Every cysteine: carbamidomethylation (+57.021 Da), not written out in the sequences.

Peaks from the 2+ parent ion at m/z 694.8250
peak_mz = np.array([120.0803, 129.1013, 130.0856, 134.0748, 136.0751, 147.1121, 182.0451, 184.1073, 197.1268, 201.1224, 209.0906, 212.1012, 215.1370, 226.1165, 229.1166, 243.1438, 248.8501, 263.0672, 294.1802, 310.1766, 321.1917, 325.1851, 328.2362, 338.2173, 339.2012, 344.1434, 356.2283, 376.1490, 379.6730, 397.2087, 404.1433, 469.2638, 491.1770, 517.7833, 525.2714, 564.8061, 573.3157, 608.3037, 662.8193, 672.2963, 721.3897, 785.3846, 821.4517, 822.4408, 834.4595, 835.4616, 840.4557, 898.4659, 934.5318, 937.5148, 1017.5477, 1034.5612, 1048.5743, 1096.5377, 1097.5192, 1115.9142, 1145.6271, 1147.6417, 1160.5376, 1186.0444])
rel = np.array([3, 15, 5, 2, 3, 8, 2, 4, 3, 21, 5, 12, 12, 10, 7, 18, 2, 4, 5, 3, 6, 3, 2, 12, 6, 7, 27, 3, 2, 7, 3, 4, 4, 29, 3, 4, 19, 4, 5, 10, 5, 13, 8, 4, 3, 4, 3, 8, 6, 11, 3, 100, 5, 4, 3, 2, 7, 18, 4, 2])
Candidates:
* DLDM[Oxidation]LLM[Oxidation]QSYK 0.99
PTMs: oxidation on M4 and oxidation on M7
Share of listed intensity explained: 26%
Protein's organism: Caenorhabditis elegans
Neutral mass: 1387.635 Da
Residues the ladder does not order: D1-L2
Ions assigned: {"129.1013": "y(1)-18", "130.0856": "y(1)-17", "136.0751": "Y immonium", "147.1121": "y(1)", "201.1224": "a(2)", "229.1166": "b(2)", "310.1766": "y(2)", "344.1434": "b(3)", "397.2087": "y(3)", "491.1770": "b(4)", "525.2714": "y(4)", "608.3037": "y(5)-64", "662.8193": "precursor-64^2", "672.2963": "y(5)", "721.3897": "y(6)-64", "785.3846": "y(6)", "898.4659": "y(7)", "1160.5376": "y(9)"}

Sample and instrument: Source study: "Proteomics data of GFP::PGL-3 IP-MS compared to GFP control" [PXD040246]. The origin of the sample is Caenorhabditis elegans. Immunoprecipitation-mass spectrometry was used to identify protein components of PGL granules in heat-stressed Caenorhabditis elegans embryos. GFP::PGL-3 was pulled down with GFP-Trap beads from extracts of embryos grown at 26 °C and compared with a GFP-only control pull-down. Sample conditions: material: embryos; treatment: heat stress (26 °C); extract: GFP-Trap immunoprecipitation. Proteins were subjected to digestion with trypsin. Peptides were fragmented with HCD and the spectra were recorded on Orbitrap Exploris 480.